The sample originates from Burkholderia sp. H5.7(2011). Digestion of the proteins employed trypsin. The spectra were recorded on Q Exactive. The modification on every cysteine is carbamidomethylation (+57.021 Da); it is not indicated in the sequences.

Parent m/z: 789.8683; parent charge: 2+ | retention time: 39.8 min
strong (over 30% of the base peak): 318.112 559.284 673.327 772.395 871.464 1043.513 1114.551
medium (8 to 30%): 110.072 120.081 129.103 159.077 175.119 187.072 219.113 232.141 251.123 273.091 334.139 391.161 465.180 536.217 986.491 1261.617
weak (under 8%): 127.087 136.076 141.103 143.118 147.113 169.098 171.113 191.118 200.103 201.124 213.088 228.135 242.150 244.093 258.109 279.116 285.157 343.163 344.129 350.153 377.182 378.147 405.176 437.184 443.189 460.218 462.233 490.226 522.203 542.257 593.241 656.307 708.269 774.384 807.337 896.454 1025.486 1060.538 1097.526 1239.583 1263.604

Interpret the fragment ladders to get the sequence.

With a charge of 2+, the precursor at m/z 789.8683 amounts to 1577.722 Da as a neutral molecule.

Series: y; read from: C-terminus; start: water plus a proton (19.018):
y1 175.119: +156.101 = R
y2 232.141: +57.022 = G
y4 462.233: +230.092 = a gap (could be E + T, or M + V, in either order)
y5 559.284: +97.051 = P
y6 673.327: +114.043 = N
y7 772.395: +99.068 = V
y8 871.464: +99.069 = V
y9 986.491: +115.027 = D
y10 1043.513: +57.022 = G
y11 1114.551: +71.038 = A
y12 1261.617: +147.066 = F
The whole peptide (MH+) lies 317.11 above the last y ion, matching a gap (could be M + W, in either order)

b ladder (N-terminus first), start = proton (1.007):
b? 187.072: +186.065 = a gap (could be W, or A + D, or E + G, in either order)
b? 318.112: +131.040 = M
b? 465.180: +147.068 = F
b? 536.217: +71.037 = A
b? 593.241: +57.024 = G
b? 708.269: +115.028 = D
b? 807.337: +99.068 = V

That gives <gap 186.065>MFAGDVVNP<gap 230.092>GR; these steps do not settle the rest.

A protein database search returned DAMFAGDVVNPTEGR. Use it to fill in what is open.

DA weighs 186.064, for the gap of 186.065.
TE weighs 230.090, for the gap of 230.092.
Calculated mass 1577.714 Da; observed 1577.722 Da.

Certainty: 99%
Ions assigned: F immonium (120.081); a2 (159.077); y1 (175.119); b2 (187.072); int(FA-CO) (191.118); int(FA) (219.113); y2 (232.141); int(AGD) (244.093); int(MF-CO) (251.123); int(MF) (279.116); b3 (318.112); int(AGDV) (343.163); int(AMF) (350.153); int(FAGD) (391.161); a4 (437.184); y4 (462.233); b4 (465.180); b5 (536.217); y5-NH3 (542.257); y5 (559.284); b6 (593.241); y6-NH3 (656.307); y6 (673.327); b7 (708.269); y7 (772.395); b8 (807.337); y8 (871.464); y9 (986.491); y10 (1043.513); y11-NH3 (1097.526); y11 (1114.551); y12 (1261.617)